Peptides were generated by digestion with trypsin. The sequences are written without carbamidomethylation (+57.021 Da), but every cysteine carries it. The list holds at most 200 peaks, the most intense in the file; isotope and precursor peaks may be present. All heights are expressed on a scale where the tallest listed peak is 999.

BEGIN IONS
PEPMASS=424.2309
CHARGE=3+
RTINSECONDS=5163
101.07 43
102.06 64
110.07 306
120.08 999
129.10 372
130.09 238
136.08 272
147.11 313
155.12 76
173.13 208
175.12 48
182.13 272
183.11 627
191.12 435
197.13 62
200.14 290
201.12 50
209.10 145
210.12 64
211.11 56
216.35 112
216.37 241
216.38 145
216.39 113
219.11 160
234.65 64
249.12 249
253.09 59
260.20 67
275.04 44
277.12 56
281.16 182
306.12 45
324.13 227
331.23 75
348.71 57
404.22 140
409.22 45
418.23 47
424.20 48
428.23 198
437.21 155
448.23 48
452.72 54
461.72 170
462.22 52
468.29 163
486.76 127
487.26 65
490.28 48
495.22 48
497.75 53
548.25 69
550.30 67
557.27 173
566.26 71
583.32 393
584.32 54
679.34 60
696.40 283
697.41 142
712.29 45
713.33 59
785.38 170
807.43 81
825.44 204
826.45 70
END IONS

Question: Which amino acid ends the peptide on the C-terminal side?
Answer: Lysine [K].

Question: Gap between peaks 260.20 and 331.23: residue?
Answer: gap=71.03; residue=alanine (A); residue mass=71.04

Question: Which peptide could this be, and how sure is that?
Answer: {"QVAFEIDHAIK": "99%"}

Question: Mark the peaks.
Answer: {"101.07": "a1", "102.06": "Imm-E", "110.07": "Imm-H", "120.08": "Imm-F", "129.10": "y1-H2O", "130.09": "y1-NH3", "147.11": "y1", "191.12": "AF-CO internal", "200.14": "a2", "209.10": "HA internal", "210.12": "b2-H2O", "211.11": "b2-NH3", "219.11": "AF internal", "234.65": "y4(2+)", "249.12": "FE-CO internal", "253.09": "DH internal", "260.20": "y2", "277.12": "FE internal", "281.16": "b3-H2O", "324.13": "DHA internal", "331.23": "y3", "348.71": "y6(2+)", "404.22": "y7-H2O(2+)", "418.23": "precursor-H2O(3+)", "428.23": "b4-H2O", "437.21": "IDHA internal", "461.72": "b8-H2O(2+)", "462.22": "b8-H2O(2+) iso1", "468.29": "y4", "486.76": "y8(2+)", "487.26": "y8(2+) iso1", "495.22": "EIDH internal", "557.27": "b5-H2O", "583.32": "y5", "584.32": "y5 iso1", "696.40": "y6", "697.41": "y6 iso1", "785.38": "b7-H2O", "807.43": "y7-H2O", "825.44": "y7", "826.45": "y7 iso1"}

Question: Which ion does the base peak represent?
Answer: Peak m/z 120.08 -> Imm-F: the immonium ion of phenylalanine.

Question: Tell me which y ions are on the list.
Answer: y1, y2, y3, y4, y5, y6, y7 and y8.